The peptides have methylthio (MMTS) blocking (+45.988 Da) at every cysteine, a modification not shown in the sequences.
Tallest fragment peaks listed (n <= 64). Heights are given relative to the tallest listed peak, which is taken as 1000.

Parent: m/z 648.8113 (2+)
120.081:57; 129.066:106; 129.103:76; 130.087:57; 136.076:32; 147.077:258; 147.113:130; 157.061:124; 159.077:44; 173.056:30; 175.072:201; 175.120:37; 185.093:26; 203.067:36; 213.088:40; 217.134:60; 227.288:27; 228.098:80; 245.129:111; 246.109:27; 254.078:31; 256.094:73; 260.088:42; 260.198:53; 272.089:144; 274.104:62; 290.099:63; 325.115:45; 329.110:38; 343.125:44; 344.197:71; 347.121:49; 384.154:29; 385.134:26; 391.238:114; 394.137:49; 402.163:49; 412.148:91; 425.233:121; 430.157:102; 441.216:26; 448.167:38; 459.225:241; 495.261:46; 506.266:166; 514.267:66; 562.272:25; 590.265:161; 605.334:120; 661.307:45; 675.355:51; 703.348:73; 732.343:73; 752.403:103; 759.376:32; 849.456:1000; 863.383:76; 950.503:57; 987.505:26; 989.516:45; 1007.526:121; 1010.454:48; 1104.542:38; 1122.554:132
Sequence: SSDGTPFVDMLK (confidence 99%)
Monoisotopic mass: 1295.6068 Da; Explained intensity: 79%; Cleavages seen: 10 of 11; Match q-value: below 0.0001; Organism: Arabidopsis thaliana; Neutral mass: 1295.608 Da; Order not fixed by the main ion series: none
Identified fragments: {"147.113": "y1", "260.198": "y2", "391.238": "y3", "506.266": "y4", "605.334": "y5", "752.403": "y6", "849.456": "y7", "425.233": "y7++", "950.503": "y8", "1007.526": "y9", "1122.554": "y10", "175.072": "b2", "290.099": "b3", "347.121": "b4", "448.167": "b5", "129.103": "y1-H2O", "130.087": "y1-NH3", "989.516": "y9-H2O", "495.261": "y9-H2O++", "1104.542": "y10-H2O", "157.061": "b2-H2O", "272.089": "b3-H2O", "329.110": "b4-H2O", "430.157": "b5-H2O", "147.077": "a2", "159.077": "internal GT", "173.056": "internal DG", "203.067": "internal SD", "217.134": "internal PF-CO", "245.129": "internal PF", "256.094": "internal DGT-H2O", "260.088": "internal SDG", "274.104": "internal DGT", "344.197": "internal PFV", "459.225": "internal PFVD", "590.265": "internal PFVDM", "703.348": "internal PFVDML", "120.081": "immonium F"}

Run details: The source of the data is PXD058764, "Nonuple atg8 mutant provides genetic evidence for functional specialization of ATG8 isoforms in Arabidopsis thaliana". Organism of origin: Arabidopsis thaliana. The sample: strain: Col-0; material: seedlings, 7-day-old; extract: streptavidin pull-down of biotinylated proteins, on-bead trypsin digest. Peptides were produced with trypsin as the protease. Spectra were acquired by HCD fragmentation; the instrument was Orbitrap Exploris 480.